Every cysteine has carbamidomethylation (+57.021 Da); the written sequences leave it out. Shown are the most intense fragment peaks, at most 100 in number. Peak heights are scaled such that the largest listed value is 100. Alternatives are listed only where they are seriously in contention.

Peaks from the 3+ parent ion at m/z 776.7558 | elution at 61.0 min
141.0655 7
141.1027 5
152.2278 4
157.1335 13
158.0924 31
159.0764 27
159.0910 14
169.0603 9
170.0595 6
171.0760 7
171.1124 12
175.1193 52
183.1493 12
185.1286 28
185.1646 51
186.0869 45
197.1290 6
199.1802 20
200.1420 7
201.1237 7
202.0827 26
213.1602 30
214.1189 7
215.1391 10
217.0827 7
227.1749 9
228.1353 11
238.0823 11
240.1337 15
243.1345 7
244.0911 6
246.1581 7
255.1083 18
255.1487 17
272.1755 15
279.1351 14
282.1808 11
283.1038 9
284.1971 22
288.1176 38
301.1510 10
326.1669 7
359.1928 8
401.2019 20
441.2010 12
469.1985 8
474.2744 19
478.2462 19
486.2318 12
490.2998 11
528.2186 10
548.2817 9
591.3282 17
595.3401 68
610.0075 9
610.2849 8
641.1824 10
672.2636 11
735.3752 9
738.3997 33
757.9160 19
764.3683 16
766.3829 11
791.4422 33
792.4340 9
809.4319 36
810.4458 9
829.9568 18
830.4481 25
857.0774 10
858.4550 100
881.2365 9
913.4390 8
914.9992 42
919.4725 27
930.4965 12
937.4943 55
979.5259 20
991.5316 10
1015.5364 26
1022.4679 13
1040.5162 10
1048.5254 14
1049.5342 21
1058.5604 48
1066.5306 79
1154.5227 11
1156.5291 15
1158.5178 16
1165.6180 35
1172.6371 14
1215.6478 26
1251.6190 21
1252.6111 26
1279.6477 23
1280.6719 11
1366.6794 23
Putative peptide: IVSAEIGGSPLDLERPYALATR 0.99
Modifications: none | Calculated monoisotopic mass: 2327.2485 Da | Mass error: -1.3 ppm | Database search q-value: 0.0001
Fragment ions: y(1)-NH3 at 158.09; y(1) at 175.12; a(2) at 185.16; int. GGS at 202.08; b(2) at 213.16; int. IGG at 228.14; b(3)-H2O at 282.18; int. SAE at 288.12; int. SAEI at 401.20; y(8)(2+) at 474.27; y(10)(2+) at 595.34; y(13)(2+) at 757.92; y(7) at 791.44; y(14)-H2O(2+) at 792.43; b(16)-NH3(2+) at 809.43; y(15)(2+) at 829.96; y(16)(2+) at 858.46; y(17)(2+) at 915.00; y(18)(2+) at 979.53; b(19)(2+) at 991.53; y(20)-H2O(2+) at 1049.53; y(20)(2+) at 1058.56; y(10)-NH3 at 1172.64
Probably co-isolated: NASNVEQAFLTMAR, 2+, precursor 776.38. Ions: b(2) at 186.09; y(2) at 246.16; y(4) at 478.25; b(5) at 486.23; y(5) at 591.33; y(6) at 738.40; y(8) at 937.49; y(9) at 1066.53; y(11) at 1279.65; y(12) at 1366.68

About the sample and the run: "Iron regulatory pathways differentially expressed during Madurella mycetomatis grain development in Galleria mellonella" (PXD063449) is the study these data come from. The sample analysed here came from Madurella mycetomatis. Conditions of this sample: strain: MM55; material: mycelia; treatment: iron limitation; time: 7 days; medium: iron-deplete yeast nitrogen base with glucose and glutamine, pH 6.5; extract: SDS lysate, FASP tryptic digest. Proteolytic enzyme: trypsin. MS/MS on Q Exactive, fragmentation by HCD.